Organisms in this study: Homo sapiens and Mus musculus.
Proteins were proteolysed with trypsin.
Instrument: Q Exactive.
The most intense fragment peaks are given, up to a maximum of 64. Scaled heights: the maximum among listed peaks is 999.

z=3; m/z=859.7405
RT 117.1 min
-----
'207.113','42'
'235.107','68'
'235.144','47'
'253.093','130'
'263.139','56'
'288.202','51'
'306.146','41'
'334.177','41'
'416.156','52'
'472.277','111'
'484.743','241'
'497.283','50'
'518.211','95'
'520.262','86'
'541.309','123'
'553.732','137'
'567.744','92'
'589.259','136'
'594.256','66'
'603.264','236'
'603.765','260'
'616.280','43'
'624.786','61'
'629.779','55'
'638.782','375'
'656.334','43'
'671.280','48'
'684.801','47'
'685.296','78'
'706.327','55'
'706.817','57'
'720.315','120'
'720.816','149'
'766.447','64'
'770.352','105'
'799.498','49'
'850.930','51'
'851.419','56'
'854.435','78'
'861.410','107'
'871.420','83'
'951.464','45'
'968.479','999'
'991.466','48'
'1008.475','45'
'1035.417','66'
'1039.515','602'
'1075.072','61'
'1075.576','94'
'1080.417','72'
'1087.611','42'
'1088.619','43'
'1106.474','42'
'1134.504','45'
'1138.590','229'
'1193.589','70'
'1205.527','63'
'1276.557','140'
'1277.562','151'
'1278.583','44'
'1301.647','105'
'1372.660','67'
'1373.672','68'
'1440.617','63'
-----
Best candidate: DHYKDFGGDVAAYVAPTNDLN[Ammonia-loss]GVR [70%]
Measured neutral mass: 2576.200 Da
Ion assignments:
internal AY-CO	207.113
internal AY	235.107
internal YV-CO	235.144
b2	253.093
internal YV	263.139
internal AAY	306.146
internal AYV	334.177
b3	416.156
y9 2+	484.743
b9 2+	518.211
y10 2+	520.262
y5	541.309
b10 2+	567.744
b11-H2O 2+	594.256
b11 2+	603.264
b11 2+ isotope	603.765
b12-H2O 2+	629.779
b12 2+	638.782
y6	656.334
b13 2+	720.315
b13 2+ isotope	720.816
y8	871.420
y9	968.479
y20-H2O 2+	1008.475
b9	1035.417
y10	1039.515
y11	1138.590
b11	1205.527
b12	1276.557
b12 isotope	1277.562
y12	1301.647